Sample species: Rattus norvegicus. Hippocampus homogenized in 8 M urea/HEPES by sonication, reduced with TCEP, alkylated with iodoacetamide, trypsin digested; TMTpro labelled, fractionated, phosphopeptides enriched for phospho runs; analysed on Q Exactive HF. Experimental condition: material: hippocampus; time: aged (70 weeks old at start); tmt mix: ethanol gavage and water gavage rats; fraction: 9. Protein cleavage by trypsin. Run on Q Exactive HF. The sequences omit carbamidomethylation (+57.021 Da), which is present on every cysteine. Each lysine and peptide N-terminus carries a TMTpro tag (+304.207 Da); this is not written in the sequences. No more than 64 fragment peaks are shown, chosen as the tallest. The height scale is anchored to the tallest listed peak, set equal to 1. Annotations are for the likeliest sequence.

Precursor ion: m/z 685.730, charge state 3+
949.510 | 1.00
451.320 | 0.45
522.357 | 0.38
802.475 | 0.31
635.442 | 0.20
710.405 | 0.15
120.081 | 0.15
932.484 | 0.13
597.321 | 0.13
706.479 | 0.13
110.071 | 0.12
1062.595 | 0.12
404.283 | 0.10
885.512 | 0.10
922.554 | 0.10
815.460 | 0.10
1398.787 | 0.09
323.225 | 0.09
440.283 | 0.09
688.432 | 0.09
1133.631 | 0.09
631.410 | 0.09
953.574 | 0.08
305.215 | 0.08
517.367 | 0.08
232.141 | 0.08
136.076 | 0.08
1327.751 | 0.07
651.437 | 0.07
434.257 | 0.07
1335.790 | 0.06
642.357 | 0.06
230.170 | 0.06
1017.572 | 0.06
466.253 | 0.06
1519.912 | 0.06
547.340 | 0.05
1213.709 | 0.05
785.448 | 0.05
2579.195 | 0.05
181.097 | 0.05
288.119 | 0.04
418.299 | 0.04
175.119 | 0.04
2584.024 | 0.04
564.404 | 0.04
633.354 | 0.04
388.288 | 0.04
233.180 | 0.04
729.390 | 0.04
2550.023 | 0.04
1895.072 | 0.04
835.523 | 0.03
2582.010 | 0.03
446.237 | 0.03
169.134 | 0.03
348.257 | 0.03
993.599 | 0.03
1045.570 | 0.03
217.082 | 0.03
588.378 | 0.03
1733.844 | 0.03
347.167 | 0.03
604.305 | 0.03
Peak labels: 451.320: y(1) +K, 522.357: y(2) +A, 635.442: y(3) +L, 706.479: y(4) +A, 835.523: y(5) +E, 922.554: y(6) +S, 993.599: y(7) +A, 404.283: b(1) +V, 517.367: b(2) +L, 631.410: b(3) +N, 688.432: b(4) +G, 802.475: b(5) +N, 949.510: b(6) +M[+15.9949], 1062.595: b(7) +L, 1133.631: b(8) +A, 785.448: b(5)-NH3, 885.512: b(6)-CH4SO, 932.484: b(6)-NH3, 1045.570: b(7)-NH3, 217.082: int(SE), 288.119: int(ASE), 305.215: cleaved tag
Sequences that fit:
1. VLNGNM[+15.9949]LASEALAK | confident
Theoretical neutral mass: 2054.1691 Da; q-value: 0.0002; Species: Rattus norvegicus; Order not shown by the fragments: none